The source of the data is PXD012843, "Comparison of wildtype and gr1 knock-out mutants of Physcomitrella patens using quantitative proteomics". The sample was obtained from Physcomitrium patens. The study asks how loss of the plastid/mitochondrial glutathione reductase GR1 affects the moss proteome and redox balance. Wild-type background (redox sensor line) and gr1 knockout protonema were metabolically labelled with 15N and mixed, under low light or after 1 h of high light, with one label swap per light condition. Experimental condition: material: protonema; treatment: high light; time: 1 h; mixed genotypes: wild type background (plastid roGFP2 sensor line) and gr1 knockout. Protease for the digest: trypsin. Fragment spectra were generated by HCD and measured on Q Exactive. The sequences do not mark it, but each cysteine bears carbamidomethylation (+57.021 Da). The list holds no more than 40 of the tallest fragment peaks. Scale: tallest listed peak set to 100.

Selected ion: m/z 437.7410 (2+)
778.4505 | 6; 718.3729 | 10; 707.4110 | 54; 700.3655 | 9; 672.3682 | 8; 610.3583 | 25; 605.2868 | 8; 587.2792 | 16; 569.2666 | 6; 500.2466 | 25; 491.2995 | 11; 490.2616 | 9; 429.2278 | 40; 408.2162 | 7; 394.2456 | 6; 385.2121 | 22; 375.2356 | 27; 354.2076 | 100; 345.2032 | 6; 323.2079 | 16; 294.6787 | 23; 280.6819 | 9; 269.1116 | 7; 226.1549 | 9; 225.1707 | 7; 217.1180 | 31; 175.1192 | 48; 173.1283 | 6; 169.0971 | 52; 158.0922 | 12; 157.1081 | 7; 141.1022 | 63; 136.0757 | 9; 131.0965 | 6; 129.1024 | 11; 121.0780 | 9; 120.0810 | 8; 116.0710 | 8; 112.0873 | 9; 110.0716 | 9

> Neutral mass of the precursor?
Evaluating 2 × (m/z − 1.00728) gives 873.467 Da.

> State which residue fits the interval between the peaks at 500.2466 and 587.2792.
A residue mass of 87.0320, that of serine (S), matches the observed gap of 87.0326.

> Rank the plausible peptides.
RLDDSLR, probability 99%

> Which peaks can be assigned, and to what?
immonium R-NH3 (112.0873), y1-H2O+ (157.1081), y1-NH3+ (158.0922), y1+ (175.1192), y3+ (375.2356), prec-NH3++ (429.2278), y4+ (490.2616), b4+ (500.2466), b5-H2O+ (569.2666), b5+ (587.2792), y5+ (605.2868), a6+ (672.3682), b6+ (700.3655), y6+ (718.3729)

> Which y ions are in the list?
y1, y3, y4, y5 and y6.

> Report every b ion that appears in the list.
b4, b5 and b6.

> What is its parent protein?
3-oxoacyl-[acyl-carrier-protein] synthase I, chloroplastic (LOC112290697, A0A2K1JLB3), residues 125 to 131 (not unique: other genes encoding it, 1).